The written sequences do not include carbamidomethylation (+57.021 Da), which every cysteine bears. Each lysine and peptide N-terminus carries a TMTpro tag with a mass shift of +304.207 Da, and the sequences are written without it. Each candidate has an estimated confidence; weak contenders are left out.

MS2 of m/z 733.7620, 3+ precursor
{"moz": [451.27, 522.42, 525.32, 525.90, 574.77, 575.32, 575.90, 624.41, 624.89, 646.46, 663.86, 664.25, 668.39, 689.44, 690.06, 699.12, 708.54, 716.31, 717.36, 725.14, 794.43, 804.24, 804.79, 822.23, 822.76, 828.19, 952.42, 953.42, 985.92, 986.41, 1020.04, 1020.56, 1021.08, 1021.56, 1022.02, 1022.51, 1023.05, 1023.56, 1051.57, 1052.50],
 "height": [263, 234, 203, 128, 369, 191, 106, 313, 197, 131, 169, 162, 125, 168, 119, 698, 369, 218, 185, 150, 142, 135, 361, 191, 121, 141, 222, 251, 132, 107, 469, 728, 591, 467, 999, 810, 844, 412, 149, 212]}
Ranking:
1. SKGPAVVSATVFNTGR	0.90
PTMs: only the fixed ones | Formula: C85[13C]14H165N23[15N]4O28 | Calculated monoisotopic mass: 2198.2668 Da | Protein: Putative lipoprotein (KY5_3735, A0A291QBB2) | Taxon: Streptomyces formicae | Measured neutral mass: 2198.264 Da | Residues whose order the peaks leave open: S1-A5, T10-R16
Interpreted peaks: 574.77 = b6^2 | 624.41 = b7^2 | 952.42 = y9 | 525.32 = b5^2 | 1051.57 = y10 | 794.43 = y7 | 668.39 = b8^2

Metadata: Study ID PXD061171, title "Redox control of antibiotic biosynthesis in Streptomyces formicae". Source organism: Streptomyces formicae. Recorded for this sample: material: whole-cell biomass; medium: SFM agar; time: 5 days growth. The digestion used trypsin. For these measurements the instrument was Orbitrap Eclipse and fragmentation was done by CID. Fragment tolerance: 0.5 m/z.